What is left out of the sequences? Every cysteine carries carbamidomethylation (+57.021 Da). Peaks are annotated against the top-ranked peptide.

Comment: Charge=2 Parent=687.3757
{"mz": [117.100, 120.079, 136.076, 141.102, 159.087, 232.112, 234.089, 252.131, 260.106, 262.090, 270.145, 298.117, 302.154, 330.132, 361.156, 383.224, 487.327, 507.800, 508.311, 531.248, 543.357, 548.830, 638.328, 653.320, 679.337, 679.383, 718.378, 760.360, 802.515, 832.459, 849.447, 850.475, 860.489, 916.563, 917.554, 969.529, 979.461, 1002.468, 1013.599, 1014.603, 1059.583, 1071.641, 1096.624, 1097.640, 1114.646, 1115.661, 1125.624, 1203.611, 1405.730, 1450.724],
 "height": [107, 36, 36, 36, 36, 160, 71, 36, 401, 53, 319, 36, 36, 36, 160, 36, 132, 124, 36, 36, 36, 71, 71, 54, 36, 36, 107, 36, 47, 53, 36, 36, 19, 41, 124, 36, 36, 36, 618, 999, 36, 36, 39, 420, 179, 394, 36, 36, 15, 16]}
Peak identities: 487.327 [y5] | 802.515 [y8 +TTI] | 916.563 [y10 +GG] | 1013.599 [y11 +P] | 1114.646 [y12 +T] | 260.106 [b2 +VC] | 361.156 [b3 +T] | 1096.624 [y12-H2O] | 1097.640 [y12-NH3] | 548.830 [y12-H2O++] | 232.112 [a2]
What it could be:
#1 VCTPGGTTIGGLLK (fairly high)
Mods: only the fixed ones | Calculated mass: 1372.7384 Da | Explained intensity: 40% | Backbone bonds with an ion: 5 of 13 | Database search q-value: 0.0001

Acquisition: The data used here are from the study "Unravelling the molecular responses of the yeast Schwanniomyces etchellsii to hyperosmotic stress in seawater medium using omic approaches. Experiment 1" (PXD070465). Sample conditions: organism: Schwanniomyces etchellsii; strain: CECT 11406; material: yeast cells. Enzyme: trypsin. The instrument used was TripleTOF 6600+.